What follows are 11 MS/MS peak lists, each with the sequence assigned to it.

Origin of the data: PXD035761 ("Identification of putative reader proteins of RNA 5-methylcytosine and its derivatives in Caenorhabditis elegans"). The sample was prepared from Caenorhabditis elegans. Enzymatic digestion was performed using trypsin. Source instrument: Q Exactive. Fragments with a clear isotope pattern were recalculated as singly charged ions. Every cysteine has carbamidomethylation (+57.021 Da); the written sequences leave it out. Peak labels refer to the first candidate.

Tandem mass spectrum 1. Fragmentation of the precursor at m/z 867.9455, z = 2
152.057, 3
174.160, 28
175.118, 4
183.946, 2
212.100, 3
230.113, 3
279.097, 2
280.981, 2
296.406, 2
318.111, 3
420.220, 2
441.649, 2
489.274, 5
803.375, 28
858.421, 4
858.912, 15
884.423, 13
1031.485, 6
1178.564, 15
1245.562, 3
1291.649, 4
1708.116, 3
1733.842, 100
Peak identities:
175.118,y1
884.423,y7
1031.485,y8
1178.564,y9
1291.649,y10
Putative IDs:
1) LTTQIFFGPTYYQR 0.90
Error: -0.7 ppm; Explained intensity: 17%; Order taken from the database: L1-Q4, G8-Q13

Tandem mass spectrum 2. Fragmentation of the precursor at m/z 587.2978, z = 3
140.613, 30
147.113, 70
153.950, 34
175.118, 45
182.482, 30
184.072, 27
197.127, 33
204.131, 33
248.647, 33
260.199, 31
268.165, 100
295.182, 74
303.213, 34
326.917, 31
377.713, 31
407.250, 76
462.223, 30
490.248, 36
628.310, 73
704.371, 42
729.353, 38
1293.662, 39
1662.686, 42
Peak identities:
147.113,y1
204.131,y2
295.182,b5-H2O++
407.250,b3
490.248,b8++
628.310,b10++
729.353,b12++
Putative IDs:
1) RIHVTQEDFEMAVGK 0.90
Error: -0.4 ppm; Explained intensity: 39%; Order taken from the database: R1-H3, V4-D8, F9-E10, M11-A12

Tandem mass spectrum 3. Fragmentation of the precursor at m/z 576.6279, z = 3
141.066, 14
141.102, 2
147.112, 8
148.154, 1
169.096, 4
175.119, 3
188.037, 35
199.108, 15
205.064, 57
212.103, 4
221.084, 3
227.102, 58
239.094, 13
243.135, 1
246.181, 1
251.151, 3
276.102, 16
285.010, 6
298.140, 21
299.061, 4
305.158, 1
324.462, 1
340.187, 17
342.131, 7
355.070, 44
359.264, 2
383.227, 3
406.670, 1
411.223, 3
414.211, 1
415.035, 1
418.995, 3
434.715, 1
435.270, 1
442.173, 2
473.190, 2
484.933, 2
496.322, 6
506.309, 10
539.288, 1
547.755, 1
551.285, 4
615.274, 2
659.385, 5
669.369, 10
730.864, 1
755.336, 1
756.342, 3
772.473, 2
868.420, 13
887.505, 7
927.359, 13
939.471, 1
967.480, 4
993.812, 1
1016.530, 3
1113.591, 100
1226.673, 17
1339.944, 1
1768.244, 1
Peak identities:
141.066,b2-CH4SO
141.102,int(AP-CO)
147.112,y1
169.096,int(AP)
199.108,int(PE-CO)
205.064,b2
212.103,b3-CH4SO
227.102,int(PE)
243.135,int(EL)
246.181,y2
251.151,int(HL)
276.102,b3
298.140,int(APE)
340.187,int(PEL)
342.131,int(PED)
359.264,y3
411.223,int(APEL)
414.211,int(LYH)
496.322,y4
615.274,b6
659.385,y5
755.336,int(PEDLYH)
772.473,y6
887.505,y7
1016.530,y8
1113.591,y9
1226.673,y10
Putative IDs:
1) GM[+15.9949]APELPEDLYHLVK 0.99
Error: +1.1 ppm; Explained intensity: 66%; Order taken from the database: G1-M2, P4-E5

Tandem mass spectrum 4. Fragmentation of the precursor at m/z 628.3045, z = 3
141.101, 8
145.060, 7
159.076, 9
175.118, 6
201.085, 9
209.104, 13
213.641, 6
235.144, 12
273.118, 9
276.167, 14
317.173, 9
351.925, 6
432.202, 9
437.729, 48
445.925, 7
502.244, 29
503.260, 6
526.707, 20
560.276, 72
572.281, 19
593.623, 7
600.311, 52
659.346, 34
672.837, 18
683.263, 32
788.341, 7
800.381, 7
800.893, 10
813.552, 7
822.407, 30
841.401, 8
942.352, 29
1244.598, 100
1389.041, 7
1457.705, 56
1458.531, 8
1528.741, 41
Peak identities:
175.118,y1
437.729,y8++
572.281,y11++
800.381,y16++
1244.598,y12
1457.705,y14
1528.741,y15
Putative IDs:
1) GPEAANVTGPDGENVRGSR 0.90
Error: -0.7 ppm; Explained intensity: 36%; Order taken from the database: G1-E3, N6-V7, G9-D11, G12-S18

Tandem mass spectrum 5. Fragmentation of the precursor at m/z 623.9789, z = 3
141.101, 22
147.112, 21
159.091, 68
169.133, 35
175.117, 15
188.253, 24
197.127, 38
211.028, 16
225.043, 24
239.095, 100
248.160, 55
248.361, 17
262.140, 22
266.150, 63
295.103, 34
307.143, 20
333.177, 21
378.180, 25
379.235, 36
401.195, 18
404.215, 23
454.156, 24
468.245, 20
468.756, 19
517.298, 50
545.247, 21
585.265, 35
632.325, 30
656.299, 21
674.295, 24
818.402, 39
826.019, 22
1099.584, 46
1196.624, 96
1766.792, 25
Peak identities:
147.112,y1
159.091,imm. W
262.140,y2
266.150,int(APP)
333.177,y3
379.235,int(LAPP)
401.195,y7-NH3++
404.215,y4
517.298,y5
632.325,y6
674.295,b7
818.402,y7
1099.584,y10
1196.624,y11
Putative IDs:
1) ESDTGLAPPALWDIAADK 0.99
Error: -0.4 ppm; Explained intensity: 48%; Order taken from the database: E1-A7, P9-L11

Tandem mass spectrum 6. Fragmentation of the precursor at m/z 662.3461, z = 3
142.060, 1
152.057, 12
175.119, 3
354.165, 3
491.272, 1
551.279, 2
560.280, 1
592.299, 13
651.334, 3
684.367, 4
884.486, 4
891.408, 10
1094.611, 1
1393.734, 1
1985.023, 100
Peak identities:
175.119,y1
354.165,y5++
491.272,b9++
551.279,y9++
592.299,y4
651.334,y11++
684.367,b6
884.486,b8
891.408,y7
1094.611,b10
1393.734,b13
1985.023,precursor
Putative IDs:
1) IGRIEDVTPIPSDCTRR 0.90
Error: +0.2 ppm; Explained intensity: 91%; Order taken from the database: I1-D6, V7-T8, P11-S12, C14-R16

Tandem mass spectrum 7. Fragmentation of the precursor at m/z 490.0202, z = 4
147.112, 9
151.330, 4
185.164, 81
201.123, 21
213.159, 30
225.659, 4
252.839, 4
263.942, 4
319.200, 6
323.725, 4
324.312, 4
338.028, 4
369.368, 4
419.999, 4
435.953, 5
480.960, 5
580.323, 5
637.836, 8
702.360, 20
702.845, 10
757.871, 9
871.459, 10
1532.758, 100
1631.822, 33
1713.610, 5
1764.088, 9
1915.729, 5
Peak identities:
147.112,y1
185.164,a2
213.159,b2
580.323,y9++
637.836,y10++
702.360,y11++
757.871,y12-H2O++
1532.758,y12
1631.822,y13
Putative IDs:
1) IVLVEEDLERTEDRLK 0.90
Error: -0.5 ppm; Explained intensity: 72%; Order taken from the database: I1-V2, L8-L15

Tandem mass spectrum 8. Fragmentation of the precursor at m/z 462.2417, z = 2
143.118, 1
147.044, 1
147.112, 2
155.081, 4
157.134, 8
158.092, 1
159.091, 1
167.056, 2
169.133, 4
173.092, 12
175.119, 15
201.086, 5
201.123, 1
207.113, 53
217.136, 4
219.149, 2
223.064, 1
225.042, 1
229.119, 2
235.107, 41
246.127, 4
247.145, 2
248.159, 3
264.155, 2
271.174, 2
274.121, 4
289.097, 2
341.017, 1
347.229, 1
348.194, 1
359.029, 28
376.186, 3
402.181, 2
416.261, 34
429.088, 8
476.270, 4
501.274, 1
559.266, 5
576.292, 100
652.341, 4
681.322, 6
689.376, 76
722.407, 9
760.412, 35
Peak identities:
158.092,y1-NH3
175.119,y1
207.113,a2
235.107,b2
246.127,int(IC-CO)
271.174,y2-NH3
274.121,int(IC)
289.097,int(CGA)
348.194,b3
402.181,int(AICG)
416.261,y4
559.266,y5-NH3
576.292,y5
689.376,y6
760.412,y7
Putative IDs:
1) YAICGAIR 0.99
Error: -0.7 ppm; Explained intensity: 75%; Order taken from the database: G5-I7

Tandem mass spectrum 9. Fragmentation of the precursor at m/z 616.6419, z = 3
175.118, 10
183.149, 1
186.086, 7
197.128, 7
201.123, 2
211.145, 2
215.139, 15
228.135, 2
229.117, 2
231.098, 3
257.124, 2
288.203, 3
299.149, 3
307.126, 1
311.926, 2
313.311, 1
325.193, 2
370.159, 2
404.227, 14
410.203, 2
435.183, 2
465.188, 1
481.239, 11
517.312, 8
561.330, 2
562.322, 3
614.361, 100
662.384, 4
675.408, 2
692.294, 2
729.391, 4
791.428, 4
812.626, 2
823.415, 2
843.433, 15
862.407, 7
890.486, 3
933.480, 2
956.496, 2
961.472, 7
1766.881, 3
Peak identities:
175.118,y1
183.149,int(PI-CO)
186.086,int(AN)
211.145,int(PI)
215.139,a2
228.135,int(LN)
231.098,int(TE)
257.124,int(ANA)
404.227,y3
410.203,b4-H2O
481.239,b5-H2O
517.312,y4
614.361,y5
729.391,y6
843.433,y7
Putative IDs:
1) EIANAYTELNDPITQR 0.90
Error: -1.2 ppm; Explained intensity: 72%; Order taken from the database: E1-L9, T14-Q15

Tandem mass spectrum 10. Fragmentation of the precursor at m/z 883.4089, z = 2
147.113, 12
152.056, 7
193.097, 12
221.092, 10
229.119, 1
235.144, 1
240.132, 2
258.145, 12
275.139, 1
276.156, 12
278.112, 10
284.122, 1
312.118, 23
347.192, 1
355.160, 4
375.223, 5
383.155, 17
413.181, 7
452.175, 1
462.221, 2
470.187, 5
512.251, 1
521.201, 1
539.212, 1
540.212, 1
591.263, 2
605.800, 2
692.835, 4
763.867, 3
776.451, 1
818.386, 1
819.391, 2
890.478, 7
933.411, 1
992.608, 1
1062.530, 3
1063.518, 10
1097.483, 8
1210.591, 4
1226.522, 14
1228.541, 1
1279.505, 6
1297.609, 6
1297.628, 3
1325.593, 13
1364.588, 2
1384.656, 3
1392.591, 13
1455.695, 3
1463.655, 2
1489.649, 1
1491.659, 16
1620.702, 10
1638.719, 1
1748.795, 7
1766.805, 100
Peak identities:
147.113,y1
258.145,y2-H2O
276.156,y2
284.122,a3
312.118,b3
355.160,a4
375.223,y3
383.155,b4
452.175,b5-H2O
470.187,b5
539.212,b6-H2O
890.478,y7
1062.530,y9
Putative IDs:
1) [-17.0265]-QEAASSFGDDRMLVEK 0.99
Error: +2.5 ppm; Explained intensity: 26%; Order taken from the database: Q1-A3, S6-F7, G8-D9, D10-L13

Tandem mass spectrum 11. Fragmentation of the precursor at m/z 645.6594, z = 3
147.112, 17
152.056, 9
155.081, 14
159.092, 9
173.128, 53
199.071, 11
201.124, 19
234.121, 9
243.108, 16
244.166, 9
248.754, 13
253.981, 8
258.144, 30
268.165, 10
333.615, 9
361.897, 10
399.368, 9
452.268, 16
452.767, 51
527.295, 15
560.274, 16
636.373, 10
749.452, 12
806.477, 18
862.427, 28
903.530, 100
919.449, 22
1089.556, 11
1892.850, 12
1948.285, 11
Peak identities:
147.112,y1
201.124,y2-NH3
243.108,b2
268.165,y5++
452.268,y9++
636.373,y6
749.452,y7
806.477,y8
903.530,y9
Putative IDs:
1) NQGLACATSEPGITFVAAK 0.90
Error: -0.2 ppm; Explained intensity: 38%; Order taken from the database: N1-Q2, G3-E10, F15-A18